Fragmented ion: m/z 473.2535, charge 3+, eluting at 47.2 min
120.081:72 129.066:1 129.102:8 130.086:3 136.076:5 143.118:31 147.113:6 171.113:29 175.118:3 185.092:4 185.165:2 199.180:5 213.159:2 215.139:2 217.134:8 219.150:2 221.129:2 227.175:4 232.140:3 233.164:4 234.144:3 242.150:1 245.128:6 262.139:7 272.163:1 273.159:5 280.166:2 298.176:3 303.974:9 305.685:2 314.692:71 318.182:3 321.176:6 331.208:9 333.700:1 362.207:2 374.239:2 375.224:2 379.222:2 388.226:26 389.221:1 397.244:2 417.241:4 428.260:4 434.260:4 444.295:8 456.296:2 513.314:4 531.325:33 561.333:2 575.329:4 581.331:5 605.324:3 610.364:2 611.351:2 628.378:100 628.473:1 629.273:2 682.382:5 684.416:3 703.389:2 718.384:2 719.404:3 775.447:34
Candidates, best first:
- AKEIYMTFLSSK (99%)
Modified residues: none; Share of listed intensity explained: 21%; Backbone bonds with an ion: 7 of 11; Residues the ladder does not order: A1-Y5
Assigned peaks:
120.081 72 imm. F
129.066 1 ?
129.102 8 y1-H2O
130.086 3 y1-NH3
136.076 5 imm. Y
143.118 31 ?
147.113 6 y1
171.113 29 ?
175.118 3 ?
185.092 4 ?
185.165 2 ?
199.180 5 ?
213.159 2 ?
215.139 2 ?
217.134 8 ?
219.150 2 ?
221.129 2 ?
227.175 4 ?
232.140 3 ?
233.164 4 ?
234.144 3 y2
242.150 1 ?
245.128 6 ?
262.139 7 ?
272.163 1 ?
273.159 5 ?
280.166 2 ?
298.176 3 ?
303.974 9 ?
305.685 2 ?
314.692 71 ?
318.182 3 ?
321.176 6 y3
331.208 9 ?
333.700 1 ?
362.207 2 ?
374.239 2 ?
375.224 2 ?
379.222 2 ?
388.226 26 ?
389.221 1 ?
397.244 2 ?
417.241 4 y4-NH3
428.260 4 ?
434.260 4 y4
444.295 8 ?
456.296 2 ?
513.314 4 ?
531.325 33 ?
561.333 2 ?
575.329 4 ?
581.331 5 y5
605.324 3 b5
610.364 2 ?
611.351 2 ?
628.378 100 ?
628.473 1 ?
629.273 2 ?
682.382 5 y6
684.416 3 ?
703.389 2 ?
718.384 2 ?
719.404 3 ?
775.447 34 ?

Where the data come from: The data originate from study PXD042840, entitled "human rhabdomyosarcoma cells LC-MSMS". The biological material was derived from Homo sapiens. The sample: run type: blank. Digestion of the proteins employed trypsin. Spectra were acquired by HCD fragmentation; the instrument was Q Exactive HF.